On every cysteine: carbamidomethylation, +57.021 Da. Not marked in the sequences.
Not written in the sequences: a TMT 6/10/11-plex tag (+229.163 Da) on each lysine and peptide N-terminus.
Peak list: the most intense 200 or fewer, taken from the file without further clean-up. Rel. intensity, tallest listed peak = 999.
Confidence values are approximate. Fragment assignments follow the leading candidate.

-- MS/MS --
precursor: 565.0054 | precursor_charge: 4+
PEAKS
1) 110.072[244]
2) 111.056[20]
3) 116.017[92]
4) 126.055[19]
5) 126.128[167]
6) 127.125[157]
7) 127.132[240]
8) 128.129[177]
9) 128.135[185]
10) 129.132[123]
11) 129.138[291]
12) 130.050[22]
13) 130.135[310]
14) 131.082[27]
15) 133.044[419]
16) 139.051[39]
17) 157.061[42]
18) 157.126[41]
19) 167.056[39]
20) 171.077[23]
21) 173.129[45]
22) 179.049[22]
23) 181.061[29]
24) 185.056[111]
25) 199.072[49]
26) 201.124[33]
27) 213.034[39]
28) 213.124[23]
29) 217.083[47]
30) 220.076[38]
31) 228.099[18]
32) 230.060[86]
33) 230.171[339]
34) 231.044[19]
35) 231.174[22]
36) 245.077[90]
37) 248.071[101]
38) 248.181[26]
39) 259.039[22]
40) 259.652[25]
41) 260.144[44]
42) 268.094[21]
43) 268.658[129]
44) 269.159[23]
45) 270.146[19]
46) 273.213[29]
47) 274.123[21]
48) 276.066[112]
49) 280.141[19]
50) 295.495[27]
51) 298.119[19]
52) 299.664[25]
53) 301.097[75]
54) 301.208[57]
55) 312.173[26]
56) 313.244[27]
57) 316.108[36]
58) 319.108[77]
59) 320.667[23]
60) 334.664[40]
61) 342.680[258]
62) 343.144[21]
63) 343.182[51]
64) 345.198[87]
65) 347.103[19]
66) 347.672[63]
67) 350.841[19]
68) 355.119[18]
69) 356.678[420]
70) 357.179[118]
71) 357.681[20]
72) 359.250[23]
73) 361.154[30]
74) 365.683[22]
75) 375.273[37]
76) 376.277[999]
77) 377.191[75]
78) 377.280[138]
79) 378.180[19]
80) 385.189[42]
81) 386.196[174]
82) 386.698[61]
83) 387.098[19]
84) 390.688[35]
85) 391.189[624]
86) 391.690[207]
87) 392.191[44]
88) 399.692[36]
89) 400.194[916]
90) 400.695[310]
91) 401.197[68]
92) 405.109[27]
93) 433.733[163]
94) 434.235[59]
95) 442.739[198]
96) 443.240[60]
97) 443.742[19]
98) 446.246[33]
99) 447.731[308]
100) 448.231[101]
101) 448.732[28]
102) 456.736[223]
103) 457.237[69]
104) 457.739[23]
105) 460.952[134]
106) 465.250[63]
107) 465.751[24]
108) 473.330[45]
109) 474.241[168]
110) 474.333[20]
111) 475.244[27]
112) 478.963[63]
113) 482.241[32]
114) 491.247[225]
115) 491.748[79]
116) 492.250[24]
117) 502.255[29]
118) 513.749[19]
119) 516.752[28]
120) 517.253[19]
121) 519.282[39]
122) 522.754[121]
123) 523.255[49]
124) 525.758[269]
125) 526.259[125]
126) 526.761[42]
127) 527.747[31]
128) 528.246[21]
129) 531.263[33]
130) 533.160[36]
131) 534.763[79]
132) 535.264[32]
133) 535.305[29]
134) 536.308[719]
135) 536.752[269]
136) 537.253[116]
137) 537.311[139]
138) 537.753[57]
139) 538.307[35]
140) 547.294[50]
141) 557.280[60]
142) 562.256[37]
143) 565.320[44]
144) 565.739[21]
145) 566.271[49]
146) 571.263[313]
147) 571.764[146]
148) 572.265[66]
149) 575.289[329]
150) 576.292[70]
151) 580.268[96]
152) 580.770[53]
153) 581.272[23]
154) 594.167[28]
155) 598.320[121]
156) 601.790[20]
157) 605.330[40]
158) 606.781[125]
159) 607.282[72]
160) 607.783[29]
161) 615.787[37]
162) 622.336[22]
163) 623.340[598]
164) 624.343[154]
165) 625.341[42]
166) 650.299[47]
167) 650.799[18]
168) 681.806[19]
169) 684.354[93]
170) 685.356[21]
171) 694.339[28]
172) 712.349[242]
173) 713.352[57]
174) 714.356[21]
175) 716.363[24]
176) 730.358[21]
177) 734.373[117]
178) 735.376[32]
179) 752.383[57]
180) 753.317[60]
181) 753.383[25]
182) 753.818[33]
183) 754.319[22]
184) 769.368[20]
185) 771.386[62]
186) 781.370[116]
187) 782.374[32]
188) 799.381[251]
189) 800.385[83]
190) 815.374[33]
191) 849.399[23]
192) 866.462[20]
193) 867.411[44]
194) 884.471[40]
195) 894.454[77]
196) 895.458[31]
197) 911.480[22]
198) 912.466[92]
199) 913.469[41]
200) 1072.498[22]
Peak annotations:
mz,ion
376.277,y1
536.308,y2
268.658,y2^2
623.340,y3
312.173,y3^2
752.383,y4
867.411,y5
478.963,y14^4
345.198,b1
474.241,b2
575.289,b3
712.349,b4
356.678,b4^2
799.381,b5
400.194,b5^2
912.466,b6
456.736,b6^2
1072.498,b7
536.752,b7^2
580.268,b8^2
615.787,b9^2
753.317,b11^2
359.250,y1-NH3
519.282,y2-NH3
260.144,y2-NH3^2
605.330,y3-H2O
734.373,y4-H2O
849.399,y5-H2O
557.280,b3-H2O
694.339,b4-H2O
347.672,b4-H2O^2
781.370,b5-H2O
391.189,b5-H2O^2
894.454,b6-H2O
447.731,b6-H2O^2
527.747,b7-H2O^2
571.263,b8-H2O^2
606.781,b9-H2O^2
446.246,a2
547.294,a3
684.354,a4
771.386,a5
884.471,a6
173.129,int SI-CO
199.072,int ES-H2O
201.124,int SI
217.083,int ES
220.076,int CS-CO
230.060,int CS-H2O
245.077,int DE
248.071,int CS
274.123,int IC
276.066,int CD
301.097,int CSA-H2O
319.108,int CSA
343.144,int SIC-H2O
347.103,int ACD
361.154,int SIC
387.098,int CDE-H2O
405.109,int CDE
110.072,immonium H
133.044,immonium C(cam)
230.171,cleaved tag
126.128,reporter
127.125,reporter
127.132,reporter
128.129,reporter
128.135,reporter
129.132,reporter
129.138,reporter
130.135,reporter
231.174,cleaved tag iso1
269.159,y2^2 iso1
357.179,b4^2 iso1
357.681,b4^2 iso2
377.280,y1 iso1
391.690,b5-H2O^2 iso1
392.191,b5-H2O^2 iso2
400.695,b5^2 iso1
401.197,b5^2 iso2
448.231,b6-H2O^2 iso1
448.732,b6-H2O^2 iso2
457.237,b6^2 iso1
457.739,b6^2 iso2
475.244,b2 iso1
528.246,b7-H2O^2 iso1
537.253,b7^2 iso1
537.311,y2 iso1
537.753,b7^2 iso2
538.307,y2 iso2
571.764,b8-H2O^2 iso1
572.265,b8-H2O^2 iso2
576.292,b3 iso1
580.770,b8^2 iso1
581.272,b8^2 iso2
607.282,b9-H2O^2 iso1
607.783,b9-H2O^2 iso2
624.343,y3 iso1
625.341,y3 iso2
685.356,a4 iso1
713.352,b4 iso1
714.356,b4 iso2
735.376,y4-H2O iso1
753.383,y4 iso1
753.818,b11^2 iso1
754.319,b11^2 iso2
782.374,b5-H2O iso1
800.385,b5 iso1
895.458,b6-H2O iso1
913.469,b6 iso1
Peptide call: N[+0.9840]ETHSICSACDESCK
Probability correct: 0.99
Not ruled out: -
Modified residues: deamidation on N1 | Protein: Protein disulfide isomerase Creld2 (Creld2, Q9CYA0) | Protein positions: 188-202 | Species: Mus musculus | Stretches of unproven order: none

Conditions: Species of origin: Mus musculus. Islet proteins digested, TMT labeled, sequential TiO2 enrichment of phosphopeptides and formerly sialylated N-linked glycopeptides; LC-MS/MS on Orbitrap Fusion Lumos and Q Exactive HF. Sample conditions: strain: C57BL/6J; material: pancreatic islets.